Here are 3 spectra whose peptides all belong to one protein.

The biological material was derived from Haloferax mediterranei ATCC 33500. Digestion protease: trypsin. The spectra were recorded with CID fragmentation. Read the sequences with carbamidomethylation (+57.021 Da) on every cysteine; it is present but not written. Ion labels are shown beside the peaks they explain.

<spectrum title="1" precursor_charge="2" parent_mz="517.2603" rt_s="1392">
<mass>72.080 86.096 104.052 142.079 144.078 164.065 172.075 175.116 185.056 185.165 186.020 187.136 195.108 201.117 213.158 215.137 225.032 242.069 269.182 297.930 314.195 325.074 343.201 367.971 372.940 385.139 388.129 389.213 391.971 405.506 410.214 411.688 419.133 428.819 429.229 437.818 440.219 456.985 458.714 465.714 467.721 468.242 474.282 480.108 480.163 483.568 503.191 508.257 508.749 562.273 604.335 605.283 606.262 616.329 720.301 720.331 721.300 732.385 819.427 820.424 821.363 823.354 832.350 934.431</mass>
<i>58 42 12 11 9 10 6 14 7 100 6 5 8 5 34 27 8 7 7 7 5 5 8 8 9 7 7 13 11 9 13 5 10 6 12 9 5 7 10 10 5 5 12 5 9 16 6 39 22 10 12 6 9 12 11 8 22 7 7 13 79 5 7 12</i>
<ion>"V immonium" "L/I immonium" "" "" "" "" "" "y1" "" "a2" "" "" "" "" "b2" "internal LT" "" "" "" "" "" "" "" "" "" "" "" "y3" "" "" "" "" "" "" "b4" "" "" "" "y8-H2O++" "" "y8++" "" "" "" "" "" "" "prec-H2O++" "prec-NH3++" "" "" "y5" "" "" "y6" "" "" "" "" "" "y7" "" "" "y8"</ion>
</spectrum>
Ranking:
1. VLTDSEVDR (95%)

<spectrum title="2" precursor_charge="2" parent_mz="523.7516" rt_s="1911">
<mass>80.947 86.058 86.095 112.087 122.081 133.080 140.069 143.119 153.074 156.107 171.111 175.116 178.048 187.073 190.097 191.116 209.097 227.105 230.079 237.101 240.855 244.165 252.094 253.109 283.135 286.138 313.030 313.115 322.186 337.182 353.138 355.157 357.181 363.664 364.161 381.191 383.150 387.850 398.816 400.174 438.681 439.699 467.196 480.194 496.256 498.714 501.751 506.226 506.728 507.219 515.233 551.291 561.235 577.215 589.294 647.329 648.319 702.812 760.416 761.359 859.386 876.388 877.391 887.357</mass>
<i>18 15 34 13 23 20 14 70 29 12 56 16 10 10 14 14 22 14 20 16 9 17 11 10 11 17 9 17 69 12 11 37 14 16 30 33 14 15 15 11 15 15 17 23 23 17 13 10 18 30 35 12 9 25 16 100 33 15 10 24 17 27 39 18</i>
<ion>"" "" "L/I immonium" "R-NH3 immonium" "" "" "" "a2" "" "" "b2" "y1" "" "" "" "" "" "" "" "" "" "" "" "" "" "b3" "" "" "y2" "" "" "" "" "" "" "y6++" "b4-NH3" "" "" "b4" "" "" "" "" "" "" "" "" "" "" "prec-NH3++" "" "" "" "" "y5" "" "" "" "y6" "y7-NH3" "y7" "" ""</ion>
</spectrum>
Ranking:
1. GLDNPNNFR (95%)

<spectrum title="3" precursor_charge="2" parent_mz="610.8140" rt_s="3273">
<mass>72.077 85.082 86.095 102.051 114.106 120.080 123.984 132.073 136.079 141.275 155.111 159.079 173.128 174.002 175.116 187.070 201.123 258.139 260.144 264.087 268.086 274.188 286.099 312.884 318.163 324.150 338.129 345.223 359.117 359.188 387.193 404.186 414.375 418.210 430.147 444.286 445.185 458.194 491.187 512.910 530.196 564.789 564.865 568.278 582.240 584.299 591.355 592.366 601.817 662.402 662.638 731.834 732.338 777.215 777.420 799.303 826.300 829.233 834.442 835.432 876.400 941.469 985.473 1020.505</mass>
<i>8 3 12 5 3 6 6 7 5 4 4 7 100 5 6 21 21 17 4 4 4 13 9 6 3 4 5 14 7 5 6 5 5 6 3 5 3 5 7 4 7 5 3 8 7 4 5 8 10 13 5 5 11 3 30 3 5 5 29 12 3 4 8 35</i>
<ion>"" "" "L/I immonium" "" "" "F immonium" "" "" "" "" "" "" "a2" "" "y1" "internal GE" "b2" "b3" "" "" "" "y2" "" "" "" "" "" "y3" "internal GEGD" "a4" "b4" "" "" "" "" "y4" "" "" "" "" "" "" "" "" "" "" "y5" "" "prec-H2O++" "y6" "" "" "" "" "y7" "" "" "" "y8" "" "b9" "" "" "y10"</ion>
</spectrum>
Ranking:
1. SIGEGDAFVAVR (99%)

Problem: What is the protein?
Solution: Phosphoenolpyruvate synthase (pps1, I3R2P5).

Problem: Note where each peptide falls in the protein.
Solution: SIGEGDAFVAVR (102-113), VLTDSEVDR (267-275), GLDNPNNFR (573-581).

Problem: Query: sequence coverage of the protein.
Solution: 4% (30 of 755 residues).